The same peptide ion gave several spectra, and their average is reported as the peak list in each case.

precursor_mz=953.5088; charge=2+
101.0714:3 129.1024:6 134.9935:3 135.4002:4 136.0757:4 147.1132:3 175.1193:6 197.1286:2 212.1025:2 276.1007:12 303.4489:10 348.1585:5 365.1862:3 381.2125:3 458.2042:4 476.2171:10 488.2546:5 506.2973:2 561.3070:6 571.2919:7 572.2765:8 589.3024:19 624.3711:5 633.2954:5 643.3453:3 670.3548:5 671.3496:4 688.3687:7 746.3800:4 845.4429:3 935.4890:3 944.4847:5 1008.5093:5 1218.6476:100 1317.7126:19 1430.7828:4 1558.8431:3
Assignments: y(1) = 175.1193 | y(6) = 633.2954 | y(7) = 746.3800 | y(8) = 845.4429 | y(9) = 1008.5093 | y(10)^2 = 561.3070 | y(11) = 1218.6476 | y(12) = 1317.7126 | y(13) = 1430.7828 | y(14) = 1558.8431 | b(3) = 348.1585 | b(4) = 476.2171 | b(5) = 589.3024 | b(6) = 688.3687 | b(4)-H2O = 458.2042 | b(5)-H2O = 571.2919 | b(5)-NH3 = 572.2765 | b(6)-CH4SO = 624.3711 | b(6)-H2O = 670.3548 | b(6)-NH3 = 671.3496 | internal VP = 197.1286 | internal M[+15.9949]Q = 276.1007 | internal M[+15.9949]QLV = 488.2546 | imm(Q) = 101.0714 | imm(Y) = 136.0757
Best candidate: SLM[+15.9949]QLVPIYVLSANGER, 99%
Elemental formula: C84H140N22O26S
Calculated mass: 1905.0030 Da
Bonds covered: 10 of 16
Protein match: Serine/threonine kinase YeaG (yeaG, P0ACY3)
Protein positions: 125-141
Protein's organism: Escherichia coli

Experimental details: This one is from Escherichia coli. Fragmentation was carried out by HCD.